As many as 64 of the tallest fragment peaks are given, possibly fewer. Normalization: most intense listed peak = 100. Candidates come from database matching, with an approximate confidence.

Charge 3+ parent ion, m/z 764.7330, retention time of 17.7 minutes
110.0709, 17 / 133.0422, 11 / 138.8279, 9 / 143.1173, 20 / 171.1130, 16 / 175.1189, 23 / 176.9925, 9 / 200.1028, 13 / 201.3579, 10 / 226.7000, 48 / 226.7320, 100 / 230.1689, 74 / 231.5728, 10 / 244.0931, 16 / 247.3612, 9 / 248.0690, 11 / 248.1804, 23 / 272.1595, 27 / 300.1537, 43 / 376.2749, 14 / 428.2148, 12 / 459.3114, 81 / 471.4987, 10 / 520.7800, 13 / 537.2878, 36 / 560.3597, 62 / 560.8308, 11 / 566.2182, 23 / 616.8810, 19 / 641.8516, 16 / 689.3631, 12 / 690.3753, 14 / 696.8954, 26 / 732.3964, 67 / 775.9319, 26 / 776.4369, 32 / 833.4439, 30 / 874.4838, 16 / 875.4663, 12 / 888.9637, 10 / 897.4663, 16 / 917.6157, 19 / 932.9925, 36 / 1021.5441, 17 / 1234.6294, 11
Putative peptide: [Acetyl]-SGLQAQDSAC[Carbamidomethyl]SLDK[TMT6plex]PSK[TMT6plex], very high, 99%
Elemental formula: C90[13C]8H164N24[15N]2O34S | Monoisotopic mass: 2291.1833 Da | Precursor error: -2.7 ppm | Backbone bonds with an ion: 10 of 16 | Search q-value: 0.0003 | Order not fixed by the main ion series: S1-L3, S8-A9, S11-D13, P15-S16
Annotation:
133.04,imm(C(cam))
143.12,int GL-CO
171.11,int GL
200.10,int QA
230.17,intact tag
244.09,int QD
248.07,int C[Carbamidomethyl]S
272.16,a3
300.15,b3
376.27,y1
428.21,b4
459.31,y4(2+)
560.36,y3
616.88,y7(2+)
696.90,y8(2+)
775.93,y10(2+)
776.44,y10(2+)+i
833.44,y11(2+)
888.96,y12-NH3(2+)
897.47,y12(2+)
917.62,y4
932.99,y13(2+)

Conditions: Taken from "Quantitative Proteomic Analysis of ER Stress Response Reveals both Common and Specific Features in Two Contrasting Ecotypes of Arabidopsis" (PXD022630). Sample origin: Arabidopsis thaliana. Sample conditions: material: whole seedlings. The sample was digested using trypsin. The spectra come from Q Exactive, and fragmentation was by HCD.